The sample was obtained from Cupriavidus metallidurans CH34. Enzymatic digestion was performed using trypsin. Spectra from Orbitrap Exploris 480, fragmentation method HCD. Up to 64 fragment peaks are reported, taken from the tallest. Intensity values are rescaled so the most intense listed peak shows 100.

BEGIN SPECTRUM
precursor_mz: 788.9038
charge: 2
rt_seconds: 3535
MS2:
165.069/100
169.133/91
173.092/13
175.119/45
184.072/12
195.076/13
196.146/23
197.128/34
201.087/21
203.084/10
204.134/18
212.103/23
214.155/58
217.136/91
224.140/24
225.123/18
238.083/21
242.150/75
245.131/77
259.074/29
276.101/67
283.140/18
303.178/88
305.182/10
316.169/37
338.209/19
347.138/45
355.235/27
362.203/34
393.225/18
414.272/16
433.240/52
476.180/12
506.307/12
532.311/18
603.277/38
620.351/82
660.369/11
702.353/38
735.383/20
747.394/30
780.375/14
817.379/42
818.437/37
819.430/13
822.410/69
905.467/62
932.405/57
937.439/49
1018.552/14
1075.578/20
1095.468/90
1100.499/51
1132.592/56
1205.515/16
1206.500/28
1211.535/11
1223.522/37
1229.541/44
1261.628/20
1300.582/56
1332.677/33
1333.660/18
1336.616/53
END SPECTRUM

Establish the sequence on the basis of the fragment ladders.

In neutral form, the 2+ precursor at m/z 788.9038 has a mass of 1575.793 Da.

Take water plus a proton (19.018) as the start and read the y series from the C-terminus:
y2 204.134: +185.116 = a gap that could be G + K
y3 305.182: +101.048 = T
y4 362.203: +57.021 = G
y5 433.240: +71.037 = A
y6 532.311: +99.071 = V
y7 660.369: +128.058 = Q
y8 747.394: +87.025 = S
y9 818.437: +71.043 = A
y10 905.467: +87.030 = S
y11 1018.552: +113.085 = L/I
y12 1075.578: +57.026 = G
y13 1132.592: +57.014 = G
y14 1261.628: +129.036 = E
y15 1332.677: +71.049 = A
The gap from the last y ion to the whole peptide (MH+) is 244.12, which corresponds to a gap that could be F + P, or L/I + M

b-ion ladder, read starting at the N-terminus, from a single proton (1.007):
b2 245.131: +244.124 = a gap that could be F + P, or L/I + M
b3 316.169: +71.038 = A

That gives {244.124}AEGGLSASQVAGT{185.116}; these steps do not settle the rest. Leu and Ile weigh the same, so both are written L.

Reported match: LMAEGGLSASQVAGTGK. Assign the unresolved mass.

LM accounts for the 244.124 gap (calc. 244.125).
GK accounts for the 185.116 gap (calc. 185.116).
The peptide's calculated mass is 1575.793 Da.

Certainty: very high, 99%
Peak assignments: 217.136 = a2; 245.131 = b2; 905.467 = y10; 1132.592 = y13; 433.240 = y5; 316.169 = b3; 818.437 = y9; 362.203 = y4; 1332.677 = y15; 747.394 = y8; 1075.578 = y12; 1261.628 = y14; 204.134 = y2; 532.311 = y6; 1018.552 = y11; 660.369 = y7; 305.182 = y3
Likely also present: QLLQYDDVANDQR/2 at m/z 789.38, with 175.119 = y1; 242.150 = b2; 303.178 = y2; 355.235 = b3; 702.353 = y6; 817.379 = y7; 932.405 = y8; 1095.468 = y9; 1223.522 = y10; 1336.616 = y11